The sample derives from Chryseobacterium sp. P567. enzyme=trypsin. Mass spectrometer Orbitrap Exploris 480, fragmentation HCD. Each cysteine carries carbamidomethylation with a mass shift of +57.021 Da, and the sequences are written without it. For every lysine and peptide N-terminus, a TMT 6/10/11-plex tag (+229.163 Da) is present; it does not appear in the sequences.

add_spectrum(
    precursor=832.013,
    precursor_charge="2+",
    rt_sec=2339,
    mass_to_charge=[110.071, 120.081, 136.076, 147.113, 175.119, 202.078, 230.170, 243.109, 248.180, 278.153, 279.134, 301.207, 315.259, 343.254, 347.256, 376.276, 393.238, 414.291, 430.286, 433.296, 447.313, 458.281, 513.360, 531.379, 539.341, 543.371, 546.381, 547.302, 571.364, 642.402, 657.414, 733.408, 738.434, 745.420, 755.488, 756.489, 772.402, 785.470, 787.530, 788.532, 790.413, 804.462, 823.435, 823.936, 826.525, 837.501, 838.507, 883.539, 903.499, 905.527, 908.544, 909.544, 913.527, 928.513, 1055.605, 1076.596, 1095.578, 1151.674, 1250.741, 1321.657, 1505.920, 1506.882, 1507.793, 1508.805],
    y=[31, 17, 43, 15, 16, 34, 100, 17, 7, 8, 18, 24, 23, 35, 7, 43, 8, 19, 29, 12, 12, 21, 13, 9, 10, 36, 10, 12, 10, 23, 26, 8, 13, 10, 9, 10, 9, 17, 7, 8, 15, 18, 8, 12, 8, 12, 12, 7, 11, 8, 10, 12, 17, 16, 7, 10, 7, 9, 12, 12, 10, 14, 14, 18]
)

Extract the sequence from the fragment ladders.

At charge 2+, a precursor m/z of 832.013 gives a neutral mass of 1662.011 Da.

From the C-terminus, the y series, with water plus one proton (19.018) as its origin:
y1 376.276: +357.258 = K(+229.16)
y2 539.341: +163.065 = Y
y ion 837.501: +298.160 = a stretch of undetermined residues
y ion 908.544: +71.043 = A
Going from the last y ion to the whole peptide (MH+): 754.47 = a stretch of undetermined residues

Reading the b ions from the N-terminus, with a proton (1.007) as the start:
b1 301.207: +300.200 = A with the terminal +229.16
b2 414.291: +113.084 = L/I
b3 513.360: +99.069 = V
b4 642.402: +129.042 = E
b5 755.488: +113.086 = L/I
b6 826.525: +71.037 = A
b7 883.539: +57.014 = G

b 883.539 plus y 539.341 differs from the neutral mass plus two protons by 241.15 = a mass that would fit L/I + Q

These steps get as far as ALVELAG(241.15 Da)YK, leaving the gaps open. L = Leu or Ile.

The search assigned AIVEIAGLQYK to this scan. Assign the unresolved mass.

241.15 Da is LQ, whose residues add up to 241.143.
The peptide's calculated mass is 1662.012 Da.

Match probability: 99%
Labelled peaks: Y immonium at 136.076; cleaved tag at 230.170; b1 at 301.207; y1 at 376.276; b2 at 414.291; b3 at 513.360; y2 at 539.341; b4 at 642.402; b5 at 755.488; b6 at 826.525; y5 at 837.501; y5 13C at 838.507; b7 at 883.539; y6 at 908.544